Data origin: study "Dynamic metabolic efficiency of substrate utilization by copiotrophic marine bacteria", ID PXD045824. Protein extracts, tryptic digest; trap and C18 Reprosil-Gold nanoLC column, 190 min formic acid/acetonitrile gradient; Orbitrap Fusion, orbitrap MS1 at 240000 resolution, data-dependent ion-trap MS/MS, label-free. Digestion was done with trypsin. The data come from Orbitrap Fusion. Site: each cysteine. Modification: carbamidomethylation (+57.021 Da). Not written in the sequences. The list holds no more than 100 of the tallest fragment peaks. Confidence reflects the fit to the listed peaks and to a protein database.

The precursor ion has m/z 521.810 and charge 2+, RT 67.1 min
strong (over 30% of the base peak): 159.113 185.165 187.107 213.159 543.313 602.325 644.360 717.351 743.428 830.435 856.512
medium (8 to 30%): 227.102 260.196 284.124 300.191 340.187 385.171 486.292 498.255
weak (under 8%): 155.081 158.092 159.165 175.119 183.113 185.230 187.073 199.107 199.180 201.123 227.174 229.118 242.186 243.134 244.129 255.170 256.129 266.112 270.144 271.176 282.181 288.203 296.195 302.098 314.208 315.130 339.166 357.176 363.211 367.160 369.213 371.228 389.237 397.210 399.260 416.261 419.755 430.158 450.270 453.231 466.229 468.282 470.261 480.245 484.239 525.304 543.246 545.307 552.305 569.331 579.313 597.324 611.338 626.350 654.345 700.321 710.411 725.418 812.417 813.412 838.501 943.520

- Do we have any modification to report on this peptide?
  Modifications to report: none.

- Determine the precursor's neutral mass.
  1041.605 Da, calculated as (m/z − 1.00728) × 2.

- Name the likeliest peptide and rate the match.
    SVIVTGPELK (0.99)

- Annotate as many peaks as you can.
  int(GP) at 155.08 | a(2) at 159.11 | int(VT-H2O) at 183.11 | b(2) at 187.11 | int(PE-CO) at 199.11 | int(VT) at 201.12 | int(PE) at 227.10 | y(2)-H2O at 242.19 | int(EL) at 243.13 | int(TGP) at 256.13 | y(2) at 260.20 | int(GPE-H2O) at 266.11 | b(3)-H2O at 282.18 | int(GPE) at 284.12 | int(IVT-H2O) at 296.20 | b(3) at 300.19 | int(IVT) at 314.21 | int(PEL) at 340.19 | y(7)-H2O++ at 363.21 | y(3)-H2O at 371.23 | int(TGPE) at 385.17 | y(3) at 389.24 | int(GPEL) at 397.21 | b(4) at 399.26 | y(8)-H2O++ at 419.76 | y(4)-H2O at 468.28 | y(4) at 486.29 | y(5)-H2O at 525.30 | y(5) at 543.31 | y(6)-H2O at 626.35 | y(6) at 644.36 | y(7)-H2O at 725.42 | y(7) at 743.43 | y(8)-H2O at 838.50 | y(8) at 856.51
Likely interfering peptide: VILDGEQIR, 2+, precursor 521.80. Ions: y(1) at 175.12 | b(2) at 213.16 | y(2) at 288.20 | y(3) at 416.26 | y(4) at 545.31 | y(5) at 602.33 | y(6) at 717.35 | y(7) at 830.44 | y(8) at 943.52